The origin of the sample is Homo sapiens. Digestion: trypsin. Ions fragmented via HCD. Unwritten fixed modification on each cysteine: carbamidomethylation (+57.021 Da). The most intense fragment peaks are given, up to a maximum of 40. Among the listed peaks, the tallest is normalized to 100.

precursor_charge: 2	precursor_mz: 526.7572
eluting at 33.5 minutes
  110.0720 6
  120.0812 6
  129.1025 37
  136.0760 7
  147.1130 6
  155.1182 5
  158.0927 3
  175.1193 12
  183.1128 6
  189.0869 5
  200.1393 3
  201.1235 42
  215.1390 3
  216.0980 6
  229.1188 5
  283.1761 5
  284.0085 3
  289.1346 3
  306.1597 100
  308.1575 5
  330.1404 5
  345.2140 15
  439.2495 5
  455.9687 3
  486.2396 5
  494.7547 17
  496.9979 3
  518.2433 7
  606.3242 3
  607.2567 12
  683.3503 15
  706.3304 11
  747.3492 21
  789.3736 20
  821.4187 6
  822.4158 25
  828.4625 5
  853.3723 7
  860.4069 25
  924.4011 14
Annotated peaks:
y_1-NH3	158.0927
y_1	175.1193
b_2-NH3	183.1128
b_2	200.1393
b_3-CH4SO	283.1761
y_2-NH3	289.1346
y_2	306.1597
b_5-NH3++	308.1575
p-CH4SO++	494.7547
p-NH3++	518.2433
y_4	607.2567
b_6-CH4SO	683.3503
y_5	706.3304
b_6	747.3492
y_6-CH4SO	789.3736
y_6	853.3723
y_7-CH4SO	860.4069
y_7	924.4011
ID: KAM[Oxidation]VWDMR (0.99)
Chemical formula: C45H73N13O12S2
Precursor mass error: +5.3 ppm
Intensity explained: 58%
Cleavages seen: 6 of 7
Protein's organism: Homo sapiens
Precursor neutral mass: 1051.500 Da
Residues whose order the peaks leave open: W5-D6